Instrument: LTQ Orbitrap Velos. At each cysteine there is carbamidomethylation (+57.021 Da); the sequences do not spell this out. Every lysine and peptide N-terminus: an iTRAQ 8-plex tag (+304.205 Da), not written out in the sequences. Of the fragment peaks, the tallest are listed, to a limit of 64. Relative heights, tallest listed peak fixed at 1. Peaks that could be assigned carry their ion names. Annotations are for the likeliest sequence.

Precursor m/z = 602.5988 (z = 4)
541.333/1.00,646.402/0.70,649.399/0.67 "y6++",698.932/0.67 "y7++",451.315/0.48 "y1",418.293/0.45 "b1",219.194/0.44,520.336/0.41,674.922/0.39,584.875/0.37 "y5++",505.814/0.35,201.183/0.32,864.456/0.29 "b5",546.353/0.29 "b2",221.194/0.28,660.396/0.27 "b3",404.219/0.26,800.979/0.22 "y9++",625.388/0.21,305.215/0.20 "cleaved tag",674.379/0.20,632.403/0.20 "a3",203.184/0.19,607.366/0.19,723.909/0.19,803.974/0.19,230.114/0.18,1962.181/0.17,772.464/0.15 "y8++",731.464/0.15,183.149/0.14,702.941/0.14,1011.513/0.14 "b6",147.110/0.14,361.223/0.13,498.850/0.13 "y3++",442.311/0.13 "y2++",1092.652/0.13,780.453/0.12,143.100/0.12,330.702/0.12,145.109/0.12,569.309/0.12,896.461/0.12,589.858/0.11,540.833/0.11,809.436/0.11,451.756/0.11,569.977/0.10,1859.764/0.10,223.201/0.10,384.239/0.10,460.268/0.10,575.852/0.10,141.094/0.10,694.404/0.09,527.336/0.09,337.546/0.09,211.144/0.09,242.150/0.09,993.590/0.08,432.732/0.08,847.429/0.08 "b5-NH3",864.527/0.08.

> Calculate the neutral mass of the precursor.
The value is 2406.366 Da, the product of (m/z − 1.00728) and 4.

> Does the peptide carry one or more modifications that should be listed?
Yes, it has oxidation on M4.

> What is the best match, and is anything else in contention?
IQNM(ox)GFVEGDIKK
How sure: 99%

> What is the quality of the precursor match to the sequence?
The calculated value is m/z 602.6000, and the resulting error is -2.0 ppm.

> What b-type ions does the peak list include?
b1, b2, b3, b5 and b6.

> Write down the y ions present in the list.
y1, y2, y3, y5, y6, y7, y8 and y9.

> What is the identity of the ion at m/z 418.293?
It is b1 at m/z 418.293: the first residue (I), charge 1+.